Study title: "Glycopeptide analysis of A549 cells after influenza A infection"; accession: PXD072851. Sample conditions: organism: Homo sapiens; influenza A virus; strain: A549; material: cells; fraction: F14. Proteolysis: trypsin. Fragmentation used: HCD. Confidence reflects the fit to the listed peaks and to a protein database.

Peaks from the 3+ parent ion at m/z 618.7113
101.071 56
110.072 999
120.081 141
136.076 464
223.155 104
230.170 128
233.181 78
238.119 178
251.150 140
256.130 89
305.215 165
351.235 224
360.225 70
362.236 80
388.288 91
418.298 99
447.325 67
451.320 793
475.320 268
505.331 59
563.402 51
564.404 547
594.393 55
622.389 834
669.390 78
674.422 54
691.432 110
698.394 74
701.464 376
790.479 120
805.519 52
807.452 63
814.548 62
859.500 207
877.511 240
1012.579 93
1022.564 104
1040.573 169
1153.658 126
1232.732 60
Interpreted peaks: y1 +K(+304.21) = 451.320, y2 +L = 564.404, y3 +H = 701.464, y3(2+) = 351.235, y4 +I = 814.548, y8 = 1232.732, b1 +(+304.21)-G = 362.236, b2 +I = 475.320, b3 +F = 622.389, b5 +PA = 790.479, b6 +S = 877.511, b7 +Y = 1040.573, b8 +I = 1153.658, b6-H2O = 859.500, b7-H2O = 1022.564, a2 = 447.325, a3 = 594.393, a7 = 1012.579, internal IH-CO = 223.155, internal PAS-H2O = 238.119, internal IH = 251.150, internal PAS = 256.130, H immonium = 110.072, F immonium = 120.081, Y immonium = 136.076, tag ion = 305.215
Best hit: (+304.21)-GIFPASYIHLK(+304.21) [0.99]
Modifications: a TMTpro tag on the N-terminus and a TMTpro tag on K11; Bond coverage: 9 of 10; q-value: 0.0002; From protein: Dedicator of cytokinesis protein 1 (DOCK1, Q14185); Location: 58-68; Measured neutral mass: 1853.112 Da; Residues the ladder does not order: P4-A5